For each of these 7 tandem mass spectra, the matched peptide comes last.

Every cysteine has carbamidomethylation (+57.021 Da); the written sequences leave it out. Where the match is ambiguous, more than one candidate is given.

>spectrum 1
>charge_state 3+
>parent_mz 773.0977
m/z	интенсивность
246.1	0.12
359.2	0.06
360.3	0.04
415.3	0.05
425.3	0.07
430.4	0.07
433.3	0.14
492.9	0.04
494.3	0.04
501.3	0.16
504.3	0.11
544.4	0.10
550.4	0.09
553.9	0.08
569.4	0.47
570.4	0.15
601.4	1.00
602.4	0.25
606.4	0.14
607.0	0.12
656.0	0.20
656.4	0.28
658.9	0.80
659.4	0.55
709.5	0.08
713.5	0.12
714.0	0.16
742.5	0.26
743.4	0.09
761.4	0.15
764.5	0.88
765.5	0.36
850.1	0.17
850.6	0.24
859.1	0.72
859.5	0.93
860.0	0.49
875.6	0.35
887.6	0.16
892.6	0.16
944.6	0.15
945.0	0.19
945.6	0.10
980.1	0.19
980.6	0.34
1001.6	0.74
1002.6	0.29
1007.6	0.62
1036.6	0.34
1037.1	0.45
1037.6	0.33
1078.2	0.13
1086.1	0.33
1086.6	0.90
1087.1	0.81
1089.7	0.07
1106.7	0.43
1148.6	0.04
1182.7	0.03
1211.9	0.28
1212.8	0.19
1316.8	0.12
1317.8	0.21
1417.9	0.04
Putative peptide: KLVDLPSFTPIVDQYGNAIVK [confident]
Bond coverage: 13 of 20 | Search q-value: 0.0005 | Neutral mass: 2316.271 Da
Fragment ions:
- 246.1: y2 +VK
- 359.2: y3 +I
- 430.4: y4 +A
- 544.4: y5 +N
- 601.4: y6 +G
- 764.5: y7 +Y
- 892.6: y8 +Q
- 1007.6: y9 +D
- 504.3: y9 2+
- 1106.7: y10 +V
- 553.9: y10 2+
- 1316.8: y12 +PI
- 658.9: y12 2+
- 1417.9: y13 +T
- 709.5: y13 2+
- 569.4: b5
- 1001.6: b9
- 501.3: b9 2+
- 1211.9: b11 +PI
- 606.4: b11 2+
- 656.0: b12 2+ +V
- 713.5: b13 2+ +D
- 859.1: b15 2+ +QY
- 887.6: b16 2+ +G
- 944.6: b17 2+ +N
- 1036.6: b19 2+ +AI
- 1086.1: b20 2+ +V
- 1089.7: y10-NH3
- 850.1: b15-H2O 2+
- 980.1: b18 2+ or y18-H2O 2+
- 570.4: b5 iso1
- 602.4: y6 iso1
- 765.5: y7 iso1
- 1002.6: b9 iso1
- 1212.8: b11 iso1

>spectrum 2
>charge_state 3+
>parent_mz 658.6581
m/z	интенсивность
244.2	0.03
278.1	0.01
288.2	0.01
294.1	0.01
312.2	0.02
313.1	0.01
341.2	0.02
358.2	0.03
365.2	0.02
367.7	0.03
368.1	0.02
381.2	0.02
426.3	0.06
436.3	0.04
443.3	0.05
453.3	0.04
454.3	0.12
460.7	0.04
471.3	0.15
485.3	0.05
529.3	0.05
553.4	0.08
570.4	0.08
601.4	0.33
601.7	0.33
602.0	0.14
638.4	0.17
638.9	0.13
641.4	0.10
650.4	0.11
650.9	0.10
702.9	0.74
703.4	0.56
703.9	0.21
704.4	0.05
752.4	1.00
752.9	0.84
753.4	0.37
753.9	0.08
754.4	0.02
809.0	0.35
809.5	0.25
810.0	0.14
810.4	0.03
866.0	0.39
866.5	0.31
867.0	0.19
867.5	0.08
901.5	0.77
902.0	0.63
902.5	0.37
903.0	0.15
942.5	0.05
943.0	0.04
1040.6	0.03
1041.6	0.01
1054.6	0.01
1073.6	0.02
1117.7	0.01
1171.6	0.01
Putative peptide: TAANLVEAFHGESMANRR [confident]
Bond coverage: 9 of 17 | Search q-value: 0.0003 | Neutral mass: 1972.952 Da
Fragment ions:
- 367.7: y6 2+
- 460.7: y8 2+ +GE
- 529.3: y9 2+ +H
- 638.4: y11 2+ +AF
- 702.9: y12 2+ +E
- 752.4: y13 2+ +V
- 809.0: y14 2+ +L
- 866.0: y15 2+ +N
- 901.5: y16 2+ +A
- 601.7: y16 3+
- 244.2: b3 +TAA
- 358.2: b4 +N
- 471.3: b5 +L
- 570.4: b6 +V
- 453.3: b5-H2O
- 454.3: b5-NH3
- 553.4: b6-NH3
- 443.3: a5

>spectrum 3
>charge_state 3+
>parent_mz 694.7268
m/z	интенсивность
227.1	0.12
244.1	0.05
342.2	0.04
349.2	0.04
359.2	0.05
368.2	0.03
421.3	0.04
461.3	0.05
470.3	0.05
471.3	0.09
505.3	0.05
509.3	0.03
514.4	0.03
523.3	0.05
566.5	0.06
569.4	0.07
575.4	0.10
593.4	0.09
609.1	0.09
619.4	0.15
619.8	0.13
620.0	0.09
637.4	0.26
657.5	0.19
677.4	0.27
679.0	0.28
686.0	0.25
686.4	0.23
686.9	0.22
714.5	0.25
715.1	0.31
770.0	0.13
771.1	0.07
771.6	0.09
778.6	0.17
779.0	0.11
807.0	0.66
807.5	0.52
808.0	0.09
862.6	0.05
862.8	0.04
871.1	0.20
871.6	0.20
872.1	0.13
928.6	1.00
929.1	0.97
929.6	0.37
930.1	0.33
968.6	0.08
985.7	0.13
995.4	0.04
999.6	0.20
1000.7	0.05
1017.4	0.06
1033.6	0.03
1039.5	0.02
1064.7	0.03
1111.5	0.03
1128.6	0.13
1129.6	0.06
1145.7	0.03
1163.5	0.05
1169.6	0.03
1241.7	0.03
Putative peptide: ILDQGQAGDNVGVLLRGTKK [probable]
Bond coverage: 8 of 19 | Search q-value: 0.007 | Neutral mass: 2081.159 Da
Fragment ions:
- 679.0: y13 2+
- 714.5: y14 2+ +A
- 778.6: y15 2+ +Q
- 807.0: y16 2+ +G
- 871.1: y17 2+ +Q
- 928.6: y18 2+ +D
- 619.4: y18 3+
- 227.1: b2 +IL
- 342.2: b3 +D
- 470.3: b4 +Q
- 1111.5: b11
- 968.6: b19 2+
- 359.2: y3-NH3
- 509.3: b5-H2O
- 637.4: b6-H2O

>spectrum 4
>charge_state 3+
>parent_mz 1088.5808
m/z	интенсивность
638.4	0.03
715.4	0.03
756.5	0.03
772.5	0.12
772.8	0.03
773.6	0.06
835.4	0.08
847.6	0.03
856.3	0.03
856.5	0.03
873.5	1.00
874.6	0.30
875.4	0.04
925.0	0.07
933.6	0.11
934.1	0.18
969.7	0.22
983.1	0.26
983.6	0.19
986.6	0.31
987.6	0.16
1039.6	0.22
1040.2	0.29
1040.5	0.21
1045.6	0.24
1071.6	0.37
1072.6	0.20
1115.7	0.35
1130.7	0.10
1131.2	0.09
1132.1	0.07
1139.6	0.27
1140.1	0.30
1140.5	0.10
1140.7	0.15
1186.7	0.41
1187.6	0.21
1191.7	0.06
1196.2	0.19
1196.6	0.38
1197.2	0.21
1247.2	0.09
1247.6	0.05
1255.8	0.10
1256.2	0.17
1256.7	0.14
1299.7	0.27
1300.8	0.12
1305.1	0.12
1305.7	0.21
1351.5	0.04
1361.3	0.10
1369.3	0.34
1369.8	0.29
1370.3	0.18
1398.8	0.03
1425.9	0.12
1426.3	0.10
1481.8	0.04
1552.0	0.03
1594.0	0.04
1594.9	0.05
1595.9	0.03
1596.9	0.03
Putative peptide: VGDAALQVQNLLQMLRDVLAELPNAIDTDK [probable]
Bond coverage: 13 of 29 | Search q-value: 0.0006 | Neutral mass: 3262.721 Da
Fragment ions:
- 873.5: y8
- 986.6: y9 +L
- 1115.7: y10 +E
- 1186.7: y11 +A
- 1299.7: y12 +L
- 1398.8: y13 +V
- 835.4: y15 2+ +RD
- 1191.7: y21 2+
- 1256.2: y22 2+ +Q
- 1305.1: y23 2+ +V
- 1369.3: y24 2+ +Q
- 1425.9: y25 2+ +L
- 1481.8: b14
- 1594.9: b15 +L
- 933.6: b17 2+ +RD
- 983.1: b18 2+ +V
- 1039.6: b19 2+ +L
- 1139.6: b21 2+ +AE
- 1196.6: b22 2+ +L
- 856.5: y8-NH3
- 638.4: b7-NH3
- 1130.7: b21-H2O 2+
- 874.6: y8 iso1
- 987.6: y9 iso1
- 1187.6: y11 iso1
- 1300.8: y12 iso1
- 1595.9: b15 iso1

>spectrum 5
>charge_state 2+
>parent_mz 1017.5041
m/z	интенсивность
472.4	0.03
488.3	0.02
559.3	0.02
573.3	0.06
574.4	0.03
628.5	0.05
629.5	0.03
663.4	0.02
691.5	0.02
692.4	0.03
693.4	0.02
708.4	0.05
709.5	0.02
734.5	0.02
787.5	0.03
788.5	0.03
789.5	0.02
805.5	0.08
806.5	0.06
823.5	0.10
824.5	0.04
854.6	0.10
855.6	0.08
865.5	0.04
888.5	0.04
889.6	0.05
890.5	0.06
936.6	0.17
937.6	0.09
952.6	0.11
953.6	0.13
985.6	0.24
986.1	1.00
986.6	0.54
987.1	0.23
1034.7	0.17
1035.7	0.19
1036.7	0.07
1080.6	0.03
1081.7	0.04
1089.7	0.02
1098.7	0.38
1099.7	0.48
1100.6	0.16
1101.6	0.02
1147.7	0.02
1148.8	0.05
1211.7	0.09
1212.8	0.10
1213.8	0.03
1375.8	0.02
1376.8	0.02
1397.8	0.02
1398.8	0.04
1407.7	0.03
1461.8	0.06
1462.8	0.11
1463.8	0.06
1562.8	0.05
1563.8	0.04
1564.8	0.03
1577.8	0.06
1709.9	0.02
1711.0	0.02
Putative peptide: LAAAMDSYIPM(ox)PERPIDK [probable]
Bond coverage: 6 of 17 | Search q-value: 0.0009 | Neutral mass: 2032.994 Da
Fragment ions:
- 472.4: y4
- 628.5: y5 +R
- 854.6: y7 +PE
- 1098.7: y9 +PM(ox)
- 1211.7: y10 +I
- 1461.8: y12 +SY
- 573.3: b6
- 823.5: b8 +SY
- 936.6: b9 +I
- 1562.8: b14
- 1080.6: y9-H2O
- 1081.7: y9-NH3
- 805.5: b8-H2O
- 824.5: b8 iso1
- 937.6: b9 iso1
- 1563.8: b14 iso1

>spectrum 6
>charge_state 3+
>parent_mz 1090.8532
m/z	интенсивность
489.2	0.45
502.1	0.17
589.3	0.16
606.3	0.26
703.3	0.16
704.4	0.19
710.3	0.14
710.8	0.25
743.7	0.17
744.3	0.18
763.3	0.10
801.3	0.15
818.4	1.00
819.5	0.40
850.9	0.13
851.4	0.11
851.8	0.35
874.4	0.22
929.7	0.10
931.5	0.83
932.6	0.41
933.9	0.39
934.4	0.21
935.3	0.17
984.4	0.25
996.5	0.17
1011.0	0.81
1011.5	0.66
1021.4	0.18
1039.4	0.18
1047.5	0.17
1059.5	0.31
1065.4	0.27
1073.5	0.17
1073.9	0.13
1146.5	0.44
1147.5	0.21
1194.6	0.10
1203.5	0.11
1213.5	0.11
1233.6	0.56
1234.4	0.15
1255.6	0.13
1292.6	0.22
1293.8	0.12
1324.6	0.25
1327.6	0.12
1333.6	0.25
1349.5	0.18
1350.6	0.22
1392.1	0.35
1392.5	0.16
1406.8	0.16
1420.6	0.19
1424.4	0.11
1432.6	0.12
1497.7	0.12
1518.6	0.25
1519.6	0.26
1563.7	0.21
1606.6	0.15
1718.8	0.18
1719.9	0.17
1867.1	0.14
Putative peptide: QDQYAPMSVAEQAVSLFTASSGALDDVEVNK [probable]
Bond coverage: 10 of 30 | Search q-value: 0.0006 | Neutral mass: 3269.538 Da
Fragment ions:
- 489.2: y4
- 818.4: y7 +DDV
- 931.5: y8 +L
- 1059.5: y10 +GA
- 1146.5: y11 +S
- 1233.6: y12 +S
- 606.3: b5
- 1518.6: b14
- 1718.8: b16 +SL
- 933.9: b17 2+ +F
- 1392.1: b27 2+
- 801.3: y7-NH3
- 589.3: b5-NH3
- 1073.5: b10-H2O
- 1203.5: b11-NH3
- 850.9: b16-H2O 2+
- 703.3: y6 or b6
- 984.4: y9-H2O or b18 2+
- 819.5: y7 iso1
- 932.6: y8 iso1
- 1147.5: y11 iso1
- 1519.6: b14 iso1
- 1719.9: b16 iso1

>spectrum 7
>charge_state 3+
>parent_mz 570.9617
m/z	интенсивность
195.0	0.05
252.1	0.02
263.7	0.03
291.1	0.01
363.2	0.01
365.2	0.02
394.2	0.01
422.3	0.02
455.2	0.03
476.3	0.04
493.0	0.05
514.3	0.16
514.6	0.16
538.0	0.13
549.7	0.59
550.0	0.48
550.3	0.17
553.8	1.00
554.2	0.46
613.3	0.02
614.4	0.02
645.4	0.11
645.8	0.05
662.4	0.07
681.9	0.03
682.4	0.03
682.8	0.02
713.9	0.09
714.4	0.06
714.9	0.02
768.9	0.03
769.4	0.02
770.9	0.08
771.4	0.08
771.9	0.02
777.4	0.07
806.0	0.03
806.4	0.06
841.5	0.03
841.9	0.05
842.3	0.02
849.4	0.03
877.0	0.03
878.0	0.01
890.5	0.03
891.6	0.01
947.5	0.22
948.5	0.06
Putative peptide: VANHDQEM(ox)GVAIVRR [probable]
Bond coverage: 6 of 14 | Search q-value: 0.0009 | Neutral mass: 1709.863 Da
Fragment ions:
- 614.4: y5
- 645.4: y11 2+
- 713.9: y12 2+ +H
- 770.9: y13 2+ +N
- 514.6: y13 3+
- 806.4: y14 2+ +A
- 538.0: y14 3+
- 422.3: b4
- 549.7: b10 2+
- 768.9: b14 2+

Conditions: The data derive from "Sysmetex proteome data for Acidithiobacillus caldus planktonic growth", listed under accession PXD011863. Material from Acidithiobacillus caldus was analysed. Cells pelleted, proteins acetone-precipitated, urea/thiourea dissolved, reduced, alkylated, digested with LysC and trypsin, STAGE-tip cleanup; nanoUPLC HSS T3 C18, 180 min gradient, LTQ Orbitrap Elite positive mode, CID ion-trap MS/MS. Proteins were cut into peptides with trypsin. Run on LTQ Orbitrap Elite. Fragment m/z values are accurate only to about 0.5.